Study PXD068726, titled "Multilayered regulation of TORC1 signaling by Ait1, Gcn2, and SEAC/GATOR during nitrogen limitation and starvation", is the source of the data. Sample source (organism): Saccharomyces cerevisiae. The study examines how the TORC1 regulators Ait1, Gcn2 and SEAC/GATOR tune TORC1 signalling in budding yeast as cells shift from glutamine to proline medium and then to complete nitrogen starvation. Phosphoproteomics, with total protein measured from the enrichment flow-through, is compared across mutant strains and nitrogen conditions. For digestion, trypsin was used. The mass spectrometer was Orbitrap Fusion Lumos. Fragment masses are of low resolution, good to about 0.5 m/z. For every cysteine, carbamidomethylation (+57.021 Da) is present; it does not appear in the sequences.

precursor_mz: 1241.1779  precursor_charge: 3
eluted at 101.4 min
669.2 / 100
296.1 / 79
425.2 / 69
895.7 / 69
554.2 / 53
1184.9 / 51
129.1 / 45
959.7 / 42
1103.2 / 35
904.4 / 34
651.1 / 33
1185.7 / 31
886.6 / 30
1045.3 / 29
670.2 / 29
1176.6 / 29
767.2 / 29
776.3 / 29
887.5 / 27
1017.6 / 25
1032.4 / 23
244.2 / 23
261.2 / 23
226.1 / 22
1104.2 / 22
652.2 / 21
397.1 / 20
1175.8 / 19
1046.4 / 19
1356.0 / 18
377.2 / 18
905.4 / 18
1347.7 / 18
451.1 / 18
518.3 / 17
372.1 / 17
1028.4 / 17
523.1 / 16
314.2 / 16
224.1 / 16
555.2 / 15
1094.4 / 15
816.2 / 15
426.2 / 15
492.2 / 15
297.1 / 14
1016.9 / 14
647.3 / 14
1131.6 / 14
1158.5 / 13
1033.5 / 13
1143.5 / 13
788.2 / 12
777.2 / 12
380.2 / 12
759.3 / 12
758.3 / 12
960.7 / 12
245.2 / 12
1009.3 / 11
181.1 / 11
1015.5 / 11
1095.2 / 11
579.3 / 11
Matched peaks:
y2	261.2
y4	518.3
y5	647.3
y6	776.3
y7	904.4
y8	1032.4
y9	1131.6
y15++	895.7
y16++	959.7
y19++	1103.2
y20++	1184.9
y23++	1356.0
b2	377.2
b3	492.2
y1-H2O	129.1
y2-NH3	244.2
y3-NH3	372.1
y6-H2O	758.3
b4-H3PO4	523.1
b6-H3PO4	767.2
b8-H3PO4	1028.4
y6-NH3 or b11++	759.3
y15-H2O++ or y7-H2O	886.6
b16++ or y8-NH3	1015.5
b17-H3PO4++ or y17++	1016.9
y6 iso1	777.2
y7 iso1	905.4
y8 iso1	1033.5
Plausible peptides:
1. (+42.01)-S(+79.97)S(+79.97)DEEDFNDIYGDDKPTTTEEVKKEEEQNK 95%
Modifications: acetylation on the N-terminus, phosphorylation on S1 and phosphorylation on S2
Precursor error: +9.5 ppm
Explained intensity: 43%
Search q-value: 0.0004
From protein: Nuclear polyadenylated RNA-binding protein 4 (HRP1, Q99383)